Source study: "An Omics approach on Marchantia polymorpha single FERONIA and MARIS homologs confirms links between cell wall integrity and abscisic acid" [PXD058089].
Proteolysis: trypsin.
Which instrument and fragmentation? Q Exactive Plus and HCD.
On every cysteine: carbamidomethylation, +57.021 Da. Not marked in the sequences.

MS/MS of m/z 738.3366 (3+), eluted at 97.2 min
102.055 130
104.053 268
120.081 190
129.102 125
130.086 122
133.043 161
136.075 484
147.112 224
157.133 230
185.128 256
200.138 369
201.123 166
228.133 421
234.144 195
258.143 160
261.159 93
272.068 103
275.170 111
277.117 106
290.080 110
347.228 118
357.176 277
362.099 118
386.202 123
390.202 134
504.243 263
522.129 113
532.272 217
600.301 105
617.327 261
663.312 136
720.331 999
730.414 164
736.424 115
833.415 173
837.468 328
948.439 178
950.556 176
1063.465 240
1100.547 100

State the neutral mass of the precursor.
Subtract 1.00728 from the m/z and multiply the result by 3: 2211.988 Da.

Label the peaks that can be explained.
147.112 [y_1+ +K], 275.170 [y_2+ +Q], 532.272 [y_4+ +EQ], 663.312 [y_5+ +M], 720.331 [y_6+ +G], 833.415 [y_7+ +L], 948.439 [y_8+ +D], 1063.465 [y_9+ +D], 228.133 [b_2+ +NL], 357.176 [b_3+ +E], 504.243 [b_4+ +F], 617.327 [b_5+ +L], 730.414 [b_6+ +I], 129.102 [y_1-H2O+], 130.086 [y_1-NH3+], 258.143 [y_2-NH3+], 386.202 [y_3-NH3+], 600.301 [b_5-NH3+], 200.138 [a_2+], 261.159 [int. FL], 272.068 [int. EC-H2O], 277.117 [int. EF], 290.080 [int. EC], 362.099 [int. MDD], 390.202 [int. LEF], 522.129 [int. CMDD], 102.055 [E immonium], 104.053 [M immonium], 120.081 [F immonium], 133.043 [C(cam) immonium]

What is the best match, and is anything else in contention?
- NLEFLIECMDDLGMEQQK - 99%

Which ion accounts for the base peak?
The m/z 720.331 peak is y_6+, meaning the last 6 residues (GMEQQK), charge 1+.

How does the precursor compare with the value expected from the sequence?
The deviation from the calculated m/z of 738.3356 is +1.3 ppm.

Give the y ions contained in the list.
y1, y2, y4, y5, y6, y7, y8 and y9.